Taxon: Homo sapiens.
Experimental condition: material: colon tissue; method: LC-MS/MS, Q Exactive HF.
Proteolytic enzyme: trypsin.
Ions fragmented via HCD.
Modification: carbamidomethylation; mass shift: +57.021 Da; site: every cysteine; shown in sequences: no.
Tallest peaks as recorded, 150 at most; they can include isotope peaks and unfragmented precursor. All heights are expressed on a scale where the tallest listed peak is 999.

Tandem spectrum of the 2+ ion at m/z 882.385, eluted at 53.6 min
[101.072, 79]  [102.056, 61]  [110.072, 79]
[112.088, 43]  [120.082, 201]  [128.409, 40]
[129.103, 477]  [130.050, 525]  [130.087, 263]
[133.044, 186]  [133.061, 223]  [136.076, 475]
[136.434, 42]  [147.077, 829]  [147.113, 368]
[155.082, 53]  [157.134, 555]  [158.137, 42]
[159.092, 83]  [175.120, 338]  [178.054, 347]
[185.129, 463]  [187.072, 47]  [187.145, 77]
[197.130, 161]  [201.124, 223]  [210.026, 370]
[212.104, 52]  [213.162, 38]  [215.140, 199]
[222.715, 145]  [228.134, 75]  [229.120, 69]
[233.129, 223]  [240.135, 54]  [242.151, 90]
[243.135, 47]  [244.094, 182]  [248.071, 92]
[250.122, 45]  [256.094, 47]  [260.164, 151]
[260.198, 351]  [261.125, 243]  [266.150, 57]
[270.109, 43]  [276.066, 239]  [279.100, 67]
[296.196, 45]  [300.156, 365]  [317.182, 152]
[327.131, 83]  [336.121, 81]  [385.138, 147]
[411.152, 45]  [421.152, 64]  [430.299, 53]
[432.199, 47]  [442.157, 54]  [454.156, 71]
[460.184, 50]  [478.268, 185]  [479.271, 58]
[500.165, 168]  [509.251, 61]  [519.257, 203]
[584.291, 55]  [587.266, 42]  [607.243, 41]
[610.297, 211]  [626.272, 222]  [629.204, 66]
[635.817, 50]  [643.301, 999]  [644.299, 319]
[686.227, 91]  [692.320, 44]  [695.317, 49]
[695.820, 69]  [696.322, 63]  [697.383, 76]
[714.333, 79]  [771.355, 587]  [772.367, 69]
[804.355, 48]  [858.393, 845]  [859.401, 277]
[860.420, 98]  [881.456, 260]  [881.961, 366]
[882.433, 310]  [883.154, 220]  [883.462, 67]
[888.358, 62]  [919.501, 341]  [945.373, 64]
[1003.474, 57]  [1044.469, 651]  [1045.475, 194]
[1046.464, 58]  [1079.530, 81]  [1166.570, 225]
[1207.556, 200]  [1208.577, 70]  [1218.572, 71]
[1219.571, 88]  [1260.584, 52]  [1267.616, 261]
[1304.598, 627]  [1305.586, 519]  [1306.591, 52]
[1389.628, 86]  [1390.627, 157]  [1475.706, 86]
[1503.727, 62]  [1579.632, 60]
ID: AIDCPYWSGAPGGPCR
Certainty: high
Molecular formula: C76H110N22O23S2
Theoretical neutral mass: 1762.7556 Da
Intensity explained: 38%
Protein's organism: Homo sapiens
Stretches of unproven order: A1-I2, P11-G13, P14-C15
Interpreted peaks: y1 175.120, y3 432.199, y6 643.301, y7 714.333, y8 771.355, y9 858.393, y10 1044.469, y11 1207.556, y12 1304.598, y14 1579.632, b2 185.129, b3 300.156, b4 460.184, y6-NH3 626.272, b7-H2O 888.358, a2 157.134, internal PGG 212.104, internal CPY 421.152, immonium R-NH3 112.088, immonium C(cam) 133.044, immonium Y 136.076, immonium W 159.092, a2+i 158.137, y6+i 644.299, y9+i 859.401, y10+i 1045.475